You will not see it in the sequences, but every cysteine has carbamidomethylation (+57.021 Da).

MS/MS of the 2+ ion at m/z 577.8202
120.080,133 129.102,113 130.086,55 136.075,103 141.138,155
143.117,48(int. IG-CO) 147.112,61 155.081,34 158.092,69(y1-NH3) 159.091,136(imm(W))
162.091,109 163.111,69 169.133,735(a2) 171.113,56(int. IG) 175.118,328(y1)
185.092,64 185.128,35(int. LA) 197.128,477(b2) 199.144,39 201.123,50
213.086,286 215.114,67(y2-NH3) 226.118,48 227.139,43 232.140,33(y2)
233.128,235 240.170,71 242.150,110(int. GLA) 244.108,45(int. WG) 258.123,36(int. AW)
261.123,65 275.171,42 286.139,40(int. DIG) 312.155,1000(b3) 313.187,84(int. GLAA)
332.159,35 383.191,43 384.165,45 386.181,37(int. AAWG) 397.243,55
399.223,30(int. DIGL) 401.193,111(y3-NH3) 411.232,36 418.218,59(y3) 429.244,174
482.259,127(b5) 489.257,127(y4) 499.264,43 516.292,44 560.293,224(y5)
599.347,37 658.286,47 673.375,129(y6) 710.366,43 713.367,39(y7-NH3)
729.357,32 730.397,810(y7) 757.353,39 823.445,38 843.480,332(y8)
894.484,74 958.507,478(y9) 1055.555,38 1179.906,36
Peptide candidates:
1. (+26)-VADIGLAAWGR (confidence 80%)
Precursor neutral mass: 1153.626 Da

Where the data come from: Sample from Homo sapiens. The sample: strain: OCI-AML5; material: cells. Proteins were subjected to digestion with trypsin. Fragmentation: HCD; instrument: Q Exactive HF.